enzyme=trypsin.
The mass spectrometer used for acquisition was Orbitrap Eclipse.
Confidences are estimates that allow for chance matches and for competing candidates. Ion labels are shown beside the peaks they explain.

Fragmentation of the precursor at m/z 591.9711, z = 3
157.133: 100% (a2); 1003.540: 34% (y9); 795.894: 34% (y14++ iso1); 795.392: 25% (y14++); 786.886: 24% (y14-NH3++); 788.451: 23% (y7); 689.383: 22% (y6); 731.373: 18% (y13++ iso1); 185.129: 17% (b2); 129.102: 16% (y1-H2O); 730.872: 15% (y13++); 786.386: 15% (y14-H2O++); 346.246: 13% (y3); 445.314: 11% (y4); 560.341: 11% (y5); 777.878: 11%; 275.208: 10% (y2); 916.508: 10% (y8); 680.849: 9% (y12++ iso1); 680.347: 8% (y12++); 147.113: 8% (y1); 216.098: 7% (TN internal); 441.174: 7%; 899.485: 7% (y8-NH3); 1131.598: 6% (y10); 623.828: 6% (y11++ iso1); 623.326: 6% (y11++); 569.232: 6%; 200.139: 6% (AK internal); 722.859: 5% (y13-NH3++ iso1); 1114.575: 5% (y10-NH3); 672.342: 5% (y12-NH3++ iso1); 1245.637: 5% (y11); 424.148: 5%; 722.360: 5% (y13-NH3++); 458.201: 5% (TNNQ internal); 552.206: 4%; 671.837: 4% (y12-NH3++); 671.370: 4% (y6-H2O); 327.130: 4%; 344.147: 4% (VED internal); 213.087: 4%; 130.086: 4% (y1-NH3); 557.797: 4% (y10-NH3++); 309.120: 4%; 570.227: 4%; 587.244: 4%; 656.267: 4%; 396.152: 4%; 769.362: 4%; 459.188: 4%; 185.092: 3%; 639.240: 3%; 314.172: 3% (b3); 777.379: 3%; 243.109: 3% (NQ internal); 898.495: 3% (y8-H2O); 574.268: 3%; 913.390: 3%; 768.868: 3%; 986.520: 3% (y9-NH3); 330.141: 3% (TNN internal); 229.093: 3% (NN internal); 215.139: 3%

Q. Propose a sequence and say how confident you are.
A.
1. AIETNNQSQVEDVAKK, secure

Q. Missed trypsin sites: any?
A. The enzyme failed to cut after K15, giving a count of 1.

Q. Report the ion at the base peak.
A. The peak at m/z 157.133 is the ion a2, which here means the first 2 residues (AI), charge 1+, minus CO.

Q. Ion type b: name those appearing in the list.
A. b2 and b3.

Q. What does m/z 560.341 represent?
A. The peak at m/z 560.341 belongs to y5, i.e. the last 5 residues (DVAKK), charge 1+.